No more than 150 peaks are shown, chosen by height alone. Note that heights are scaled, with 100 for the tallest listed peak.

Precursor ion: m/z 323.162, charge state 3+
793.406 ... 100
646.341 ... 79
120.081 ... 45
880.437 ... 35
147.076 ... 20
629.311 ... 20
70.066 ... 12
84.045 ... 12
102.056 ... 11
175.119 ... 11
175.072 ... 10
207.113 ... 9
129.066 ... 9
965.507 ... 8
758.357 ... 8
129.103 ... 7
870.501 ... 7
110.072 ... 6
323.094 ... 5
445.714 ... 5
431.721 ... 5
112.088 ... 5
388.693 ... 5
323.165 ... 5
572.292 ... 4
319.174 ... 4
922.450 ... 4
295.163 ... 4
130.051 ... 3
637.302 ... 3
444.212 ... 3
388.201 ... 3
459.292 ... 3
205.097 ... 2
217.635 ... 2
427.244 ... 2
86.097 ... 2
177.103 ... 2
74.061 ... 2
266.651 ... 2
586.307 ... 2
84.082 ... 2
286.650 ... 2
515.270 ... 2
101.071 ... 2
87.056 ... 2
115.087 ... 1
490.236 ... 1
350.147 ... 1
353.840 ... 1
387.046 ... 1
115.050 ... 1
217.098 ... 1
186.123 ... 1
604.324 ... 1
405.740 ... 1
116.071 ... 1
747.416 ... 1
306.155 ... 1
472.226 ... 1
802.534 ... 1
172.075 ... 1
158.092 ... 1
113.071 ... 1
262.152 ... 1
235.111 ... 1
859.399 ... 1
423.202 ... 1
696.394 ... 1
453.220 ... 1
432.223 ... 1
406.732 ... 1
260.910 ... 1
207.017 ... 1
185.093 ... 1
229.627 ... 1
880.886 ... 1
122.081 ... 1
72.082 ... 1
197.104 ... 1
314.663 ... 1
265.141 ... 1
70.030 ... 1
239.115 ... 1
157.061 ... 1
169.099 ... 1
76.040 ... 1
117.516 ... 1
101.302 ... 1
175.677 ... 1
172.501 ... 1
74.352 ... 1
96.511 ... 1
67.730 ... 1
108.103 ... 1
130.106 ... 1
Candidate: SSFGGGRGSR [confident]
Modified residues: none | Explained intensity: 71% | Bonds covered: 8 of 9 | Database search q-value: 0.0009 | Source protein: Eukaryotic translation initiation factor 4H (EIF4H, Q15056) | Protein positions: 13-22 | Observed mass: 966.464 Da | Stretches of unproven order: G6-R7
Peak assignments: GG-CO internal 87.056 | immonium R-NH3 112.088 | GG internal 115.050 | immonium F 120.081 | a2+ 147.076 | b2-H2O+ 157.061 | y1-NH3+ 158.092 | b2+ 175.072 | y1+ 175.119 | FG-CO internal 177.103 | FG internal 205.097 | SF-CO internal 207.113 | SF-H2O internal 217.098 | y4-NH3++ 229.627 | SF internal 235.111 | y2+ 262.152 | y8+++ 265.141 | y5++ 266.651 | y6-NH3++ 286.650 | y6++ 295.163 | y7-H2O++ 314.663 | y3+ 319.174 | y8-H2O++ 388.201 | y8-NH3++ 388.693 | y9-H2O++ 431.721 | y9-H2O++ isotope 432.223 | y5-NH3+ 515.270 | y6-NH3+ 572.292 | y7-NH3+ 629.311 | y7+ 646.341 | y8+ 793.406 | y9+ 880.437

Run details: Sample: Homo sapiens. There was no protease digestion in this experiment. The mass spectrometer was orbitrap.